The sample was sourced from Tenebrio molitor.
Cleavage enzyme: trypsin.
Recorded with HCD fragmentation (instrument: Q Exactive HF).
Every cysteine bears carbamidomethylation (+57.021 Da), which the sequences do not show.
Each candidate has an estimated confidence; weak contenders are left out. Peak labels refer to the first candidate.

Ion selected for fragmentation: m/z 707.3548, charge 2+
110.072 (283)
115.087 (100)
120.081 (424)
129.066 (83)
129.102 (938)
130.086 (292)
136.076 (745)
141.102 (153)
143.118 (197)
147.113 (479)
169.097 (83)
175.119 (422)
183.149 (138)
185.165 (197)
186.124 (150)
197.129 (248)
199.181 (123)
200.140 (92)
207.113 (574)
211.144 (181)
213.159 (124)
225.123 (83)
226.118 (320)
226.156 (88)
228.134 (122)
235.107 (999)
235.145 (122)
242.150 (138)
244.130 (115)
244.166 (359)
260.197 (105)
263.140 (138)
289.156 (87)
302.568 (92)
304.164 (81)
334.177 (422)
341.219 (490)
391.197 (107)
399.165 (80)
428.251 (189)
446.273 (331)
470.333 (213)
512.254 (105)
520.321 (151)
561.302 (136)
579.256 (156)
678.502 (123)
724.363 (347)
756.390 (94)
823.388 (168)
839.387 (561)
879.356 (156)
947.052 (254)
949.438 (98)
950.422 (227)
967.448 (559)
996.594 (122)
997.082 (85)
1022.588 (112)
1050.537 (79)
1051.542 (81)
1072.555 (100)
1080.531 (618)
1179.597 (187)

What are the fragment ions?
| m/z | ion |
|---|---|
| 175.119 | y1 +R |
| 446.273 | y4 +TAV |
| 561.302 | y5 +D |
| 724.363 | y6 +Y |
| 839.387 | y7 +D |
| 967.448 | y8 +Q |
| 1080.531 | y9 +L |
| 1179.597 | y10 +V |
| 235.107 | b2 +AY |
| 334.177 | b3 +V |
| 949.438 | y8-H2O |
| 950.422 | b8-H2O |
| 207.113 | a2 |
| 185.165 | int(VL-CO) |
| 213.159 | int(VL) |
| 235.145 | int(YV-CO) |
| 242.150 | int(LQ) |
| 263.140 | int(YV) |
| 341.219 | int(VLQ) |
| 136.076 | immonium Y |

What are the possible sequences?
AYVLQDYDTAVR, almost certain

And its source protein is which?
Tetratricopeptide SHNi-TPR domain-containing protein (GEV33_011727, A0A8J6H3D8), residues 23 to 34.

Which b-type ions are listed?
b2 and b3.